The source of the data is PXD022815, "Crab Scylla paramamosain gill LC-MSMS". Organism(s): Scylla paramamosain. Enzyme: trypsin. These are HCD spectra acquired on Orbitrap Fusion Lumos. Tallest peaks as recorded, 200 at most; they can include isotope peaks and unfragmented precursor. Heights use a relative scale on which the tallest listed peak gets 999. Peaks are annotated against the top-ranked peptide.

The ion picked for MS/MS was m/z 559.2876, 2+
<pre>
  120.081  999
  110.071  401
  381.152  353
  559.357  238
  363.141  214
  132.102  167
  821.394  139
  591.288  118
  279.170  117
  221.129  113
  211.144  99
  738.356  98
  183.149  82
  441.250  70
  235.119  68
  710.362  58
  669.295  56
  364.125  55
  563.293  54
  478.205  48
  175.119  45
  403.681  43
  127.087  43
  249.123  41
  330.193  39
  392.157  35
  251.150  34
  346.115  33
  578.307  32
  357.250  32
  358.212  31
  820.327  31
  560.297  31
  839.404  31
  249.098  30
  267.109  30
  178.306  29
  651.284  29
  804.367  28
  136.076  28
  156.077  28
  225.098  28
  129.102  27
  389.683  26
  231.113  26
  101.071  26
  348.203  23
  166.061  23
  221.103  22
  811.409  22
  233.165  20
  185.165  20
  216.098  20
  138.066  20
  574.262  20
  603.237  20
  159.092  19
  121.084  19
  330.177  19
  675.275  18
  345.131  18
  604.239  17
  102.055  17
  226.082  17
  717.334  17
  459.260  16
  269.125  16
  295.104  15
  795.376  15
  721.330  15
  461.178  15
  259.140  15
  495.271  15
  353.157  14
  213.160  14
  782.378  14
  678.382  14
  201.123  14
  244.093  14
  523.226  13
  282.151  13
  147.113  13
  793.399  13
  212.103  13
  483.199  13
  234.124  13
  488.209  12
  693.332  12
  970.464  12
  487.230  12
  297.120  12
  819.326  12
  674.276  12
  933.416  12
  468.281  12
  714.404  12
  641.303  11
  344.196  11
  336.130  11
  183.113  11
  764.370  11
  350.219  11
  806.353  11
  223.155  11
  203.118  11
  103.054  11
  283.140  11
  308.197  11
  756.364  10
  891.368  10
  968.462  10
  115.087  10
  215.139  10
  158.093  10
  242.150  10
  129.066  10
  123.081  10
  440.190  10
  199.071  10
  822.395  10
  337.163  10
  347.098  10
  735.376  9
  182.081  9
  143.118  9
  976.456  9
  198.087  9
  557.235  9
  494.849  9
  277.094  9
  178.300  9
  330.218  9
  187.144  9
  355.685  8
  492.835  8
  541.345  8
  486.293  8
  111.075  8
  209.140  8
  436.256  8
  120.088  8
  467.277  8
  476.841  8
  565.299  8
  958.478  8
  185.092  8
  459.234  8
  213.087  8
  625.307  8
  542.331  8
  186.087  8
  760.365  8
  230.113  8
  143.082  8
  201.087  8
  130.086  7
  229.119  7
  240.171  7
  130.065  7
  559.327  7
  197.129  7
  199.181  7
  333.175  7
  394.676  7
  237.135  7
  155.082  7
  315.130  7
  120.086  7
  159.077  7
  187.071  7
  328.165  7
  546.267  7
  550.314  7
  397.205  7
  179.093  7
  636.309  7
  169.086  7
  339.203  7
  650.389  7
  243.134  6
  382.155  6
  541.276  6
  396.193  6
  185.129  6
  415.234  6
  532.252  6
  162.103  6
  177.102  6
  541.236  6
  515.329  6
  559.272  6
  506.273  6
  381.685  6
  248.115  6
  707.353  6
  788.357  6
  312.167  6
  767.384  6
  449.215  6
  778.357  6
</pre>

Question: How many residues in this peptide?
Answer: 9 residues in total.

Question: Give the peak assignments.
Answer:
120.08 imm F
110.07 imm H
381.15 b3
363.14 b3-H2O
132.10 y1
821.39 b7-H2O
591.29 b5
279.17 y2
221.13 internal FT-CO
211.14 internal PL
738.36 b6
183.15 internal PL-CO
235.12 internal HP
710.36 a6
364.13 b3-NH3
563.29 a5
478.21 b4
249.12 internal FT
358.21 internal PLF
839.40 b7
249.10 internal EH-H2O
267.11 internal EH
231.11 internal FT-H2O
348.20 internal HPL
811.41 a7
216.10 a2
574.26 b5-NH3
121.08 imm F M+1
102.06 imm E
226.08 b2-H2O
459.26 internal PLFT
721.33 b6-NH3
461.18 b4-NH3
495.27 internal HPLF
353.16 a3
244.09 b2
968.46 b8-H2O
822.40 b7-H2O M+1
111.08 imm H M+1
382.16 b3 M+1
396.19 internal FTF

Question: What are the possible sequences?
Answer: NEHPLFTFL, 99%